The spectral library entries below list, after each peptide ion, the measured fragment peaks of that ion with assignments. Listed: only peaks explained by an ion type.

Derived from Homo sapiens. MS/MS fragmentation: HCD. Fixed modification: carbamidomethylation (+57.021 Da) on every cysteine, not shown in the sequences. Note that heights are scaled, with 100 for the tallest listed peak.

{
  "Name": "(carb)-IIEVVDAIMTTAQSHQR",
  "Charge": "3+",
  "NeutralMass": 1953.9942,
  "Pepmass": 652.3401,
  "msms": [[157.097, 97, "b1"], [175.118, 12, "y1"], [187.070, 3, "int DA"], [201.122, 9, "int EV-CO"], [215.138, 13, "int IE-CO"], [229.118, 10, "int EV"], [242.185, 5, "a2"], [243.133, 53, "int IE"], [270.180, 54, "b2"], [286.139, 27, "int VDA"], [300.155, 14, "int DAI"], [303.175, 16, "y2"], [314.169, 8, "int VVD"], [328.186, 3, "int EVV"], [342.201, 13, "int IEV"], [371.226, 11, "a3"], [385.207, 13, "int VVDA"], [399.222, 63, "b3"], [414.204, 3, "y7++"], [440.235, 16, "y3"], [464.729, 6, "y8++"], [498.290, 14, "b4"], [521.246, 3, "y9-H2O++"], [527.266, 32, "y4"], [530.252, 22, "y9++"], [586.792, 8, "y10++"], [622.310, 21, "y11++"], [655.322, 25, "y5"], [679.824, 27, "y12++"], [726.359, 36, "y6"], [729.358, 42, "y13++"], [778.887, 23, "y14++"], [827.407, 41, "y7"], [834.908, 9, "y15-NH3++"], [843.416, 22, "y15++"], [843.916, 26, "y15++ isotope"], [899.955, 11, "y16++"], [911.433, 3, "y8-NH3"], [928.454, 69, "y8"], [1041.481, 6, "y9-H2O"], [1042.468, 6, "y9-NH3"], [1059.495, 100, "y9"], [1172.576, 23, "y10"], [1243.620, 9, "y11"], [1358.644, 14, "y12"]]
}
Certainty: 0.90

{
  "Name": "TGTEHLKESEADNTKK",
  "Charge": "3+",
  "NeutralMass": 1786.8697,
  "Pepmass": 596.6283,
  "msms": [[110.071, 21, "H immonium"], [129.102, 100, "y1-H2O"], [130.086, 18, "y1-NH3"], [131.081, 12, "a2"], [147.112, 41, "y1"], [159.076, 18, "b2"], [230.149, 10, "int TK"], [251.150, 16, "int HL"], [275.206, 15, "y2"], [338.686, 9, "y6++"], [490.296, 21, "y4"], [508.212, 18, "b5-H2O"], [590.629, 23, "parent-H2O+++"], [605.324, 17, "y5"], [639.310, 50, "b6"], [676.362, 60, "y6"], [700.359, 17, "y12++"], [805.403, 14, "y7"], [815.398, 18, "y14++"], [892.430, 38, "y8"], [1021.483, 20, "y9"], [1149.554, 14, "y10"]]
}
Certainty: 0.99

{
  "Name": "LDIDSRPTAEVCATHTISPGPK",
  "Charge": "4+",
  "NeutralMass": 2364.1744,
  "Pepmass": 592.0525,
  "msms": [[110.072, 44, "H immonium"], [129.102, 24, "y1-H2O"], [133.043, 18, "C(cam) immonium"], [147.113, 10, "y1"], [201.123, 90, "a2"], [226.155, 13, "y2-H2O"], [229.118, 69, "b2"], [239.114, 11, "int TH"], [244.165, 32, "y2"], [301.187, 17, "y3"], [398.239, 78, "y4"], [409.730, 20, "y8-H2O++"], [418.734, 35, "y8++"], [460.256, 11, "y9-H2O++"], [469.260, 8, "y9++"], [472.253, 8, "int IDSR"], [485.272, 35, "y5"], [504.780, 9, "y10++"], [584.794, 20, "y11++"], [598.357, 27, "y6"], [625.318, 7, "y12-H2O++"], [634.331, 15, "y12++"], [636.991, 100, "y18+++"], [675.334, 61, "y19+++"], [699.404, 75, "y7"], [713.029, 80, "y20+++"], [751.370, 90, "y21+++"], [824.415, 9, "y16-H2O++"], [833.416, 16, "y16++"], [836.463, 48, "y8"], [937.511, 26, "y9"], [969.500, 15, "b9"], [1008.547, 18, "y10"], [1168.578, 12, "y11"]]
}
Certainty: 0.99

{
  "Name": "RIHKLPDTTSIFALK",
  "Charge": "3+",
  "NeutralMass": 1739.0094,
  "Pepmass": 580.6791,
  "msms": [[110.072, 7, "H immonium"], [112.087, 2, "R-NH3 immonium"], [120.081, 6, "F immonium"], [129.103, 44, "y1-H2O"], [130.086, 19, "y1-NH3"], [147.113, 37, "y1"], [185.092, 6, "int PD-CO"], [201.123, 3, "int SI"], [213.088, 33, "int PD"], [251.150, 3, "int IH"], [260.197, 16, "y2"], [268.177, 14, "b4++"], [270.191, 3, "b2"], [314.134, 4, "int PDT"], [315.713, 3, "b5-H2O++"], [324.720, 36, "b5++"], [331.234, 7, "y3"], [379.253, 5, "a3"], [407.252, 24, "b3"], [478.305, 13, "y4"], [535.348, 36, "b4"], [537.798, 5, "y10-H2O++"], [546.801, 32, "y10++"], [591.391, 5, "y5"], [620.441, 17, "a5"], [630.420, 31, "b5-H2O"], [648.432, 100, "b5"], [678.418, 15, "y6"], [740.920, 5, "b13++"], [779.470, 20, "y7"], [880.513, 36, "y8"], [995.544, 15, "y9"], [1092.588, 52, "y10"]]
}
Certainty: 0.99

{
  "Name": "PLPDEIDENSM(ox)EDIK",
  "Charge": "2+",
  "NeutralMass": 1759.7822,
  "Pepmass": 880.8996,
  "msms": [[129.102, 5, "y1-H2O"], [130.087, 4, "y1-NH3"], [147.113, 7, "y1"], [183.149, 52, "a2"], [185.092, 4, "int PD-CO"], [211.144, 23, "b2"], [213.087, 19, "int PD"], [245.077, 5, "int DE"], [260.197, 21, "y2"], [342.130, 36, "int PDE"], [375.223, 5, "y3"], [423.225, 2, "b4"], [455.214, 17, "int LPDE"], [504.267, 2, "y4"], [552.270, 7, "b5"], [570.243, 14, "int PDEID"], [651.301, 2, "y5"], [665.351, 5, "b6"], [738.330, 7, "y6"], [743.831, 21, "y13-CH4SO++"], [766.823, 12, "y13-H2O++"], [775.830, 100, "y13++"], [788.378, 2, "y7-CH4SO"], [832.365, 6, "y14++"], [848.899, 3, "parent-CH4SO++"], [852.378, 16, "y7"], [872.380, 2, "parent-NH3++"], [917.418, 6, "y8-CH4SO"], [963.413, 4, "y8-H2O"], [981.421, 19, "y8"], [1079.421, 4, "y9-NH3"], [1096.445, 40, "y9"], [1145.532, 7, "y10-CH4SO"], [1209.536, 16, "y10"], [1274.573, 4, "y11-CH4SO"], [1338.564, 11, "y11"], [1389.596, 2, "y12-CH4SO"], [1453.594, 12, "y12"], [1486.655, 14, "y13-CH4SO"], [1501.600, 4, "b13"], [1550.647, 36, "y13"]]
}
Certainty: 0.99